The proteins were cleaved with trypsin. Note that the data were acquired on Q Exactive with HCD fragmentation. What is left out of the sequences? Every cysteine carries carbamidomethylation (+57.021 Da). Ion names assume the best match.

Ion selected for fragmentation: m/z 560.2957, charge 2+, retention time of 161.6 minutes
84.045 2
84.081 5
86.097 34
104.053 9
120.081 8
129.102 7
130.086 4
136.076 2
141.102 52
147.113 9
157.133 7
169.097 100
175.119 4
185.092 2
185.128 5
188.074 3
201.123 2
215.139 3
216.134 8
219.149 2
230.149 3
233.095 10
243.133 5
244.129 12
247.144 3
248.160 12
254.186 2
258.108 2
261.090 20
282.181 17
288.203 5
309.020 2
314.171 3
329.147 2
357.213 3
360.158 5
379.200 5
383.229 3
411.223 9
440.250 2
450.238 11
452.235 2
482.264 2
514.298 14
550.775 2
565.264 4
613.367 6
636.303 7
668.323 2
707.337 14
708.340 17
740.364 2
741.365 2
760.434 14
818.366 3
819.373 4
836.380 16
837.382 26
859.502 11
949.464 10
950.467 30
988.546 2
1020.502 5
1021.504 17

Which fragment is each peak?
y1 +R 175.119; y2 +L 288.203; y4 +PE 514.298; y5 +V 613.367; y6 +F 760.434; y7 +V 859.502; y8 +E 988.546; b2 +ME 261.090; b3 +V 360.158; a2 233.095; Imm-E-H2O 84.045; Imm-L/I 86.097; Imm-M 104.053; Imm-F 120.081

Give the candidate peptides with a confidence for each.
MEVFVPELR
Chance of being right: 99%
Other possibilities: none found